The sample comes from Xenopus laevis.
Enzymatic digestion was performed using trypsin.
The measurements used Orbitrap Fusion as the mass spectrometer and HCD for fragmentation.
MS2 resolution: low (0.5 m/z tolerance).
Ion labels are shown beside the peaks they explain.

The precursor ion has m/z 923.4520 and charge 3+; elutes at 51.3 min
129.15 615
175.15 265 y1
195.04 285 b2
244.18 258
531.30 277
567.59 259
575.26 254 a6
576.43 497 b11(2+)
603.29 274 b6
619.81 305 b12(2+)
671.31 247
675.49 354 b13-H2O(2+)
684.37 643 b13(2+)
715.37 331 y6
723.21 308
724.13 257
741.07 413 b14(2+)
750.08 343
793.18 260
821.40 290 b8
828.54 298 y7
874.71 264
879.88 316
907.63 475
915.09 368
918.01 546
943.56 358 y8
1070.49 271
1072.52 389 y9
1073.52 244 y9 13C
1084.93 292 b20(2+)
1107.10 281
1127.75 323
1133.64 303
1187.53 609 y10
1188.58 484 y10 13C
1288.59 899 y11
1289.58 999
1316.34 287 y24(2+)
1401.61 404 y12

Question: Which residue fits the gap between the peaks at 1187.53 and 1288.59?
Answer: A gap of 101.06 fits threonine (T), residue mass 101.05.

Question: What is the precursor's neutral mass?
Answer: 2767.334 Da, from (m/z − 1.00728) × 3.

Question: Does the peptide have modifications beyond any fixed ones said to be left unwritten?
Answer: No, nothing to report.

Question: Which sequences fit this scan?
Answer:
1. HGATHVFASKDSEITDEDINAILER - 0.99

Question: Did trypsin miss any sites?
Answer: Missed cleavage count: 1; located after K10.

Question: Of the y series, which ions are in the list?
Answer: y1, y6, y7, y8, y9, y10, y11, y12 and y24.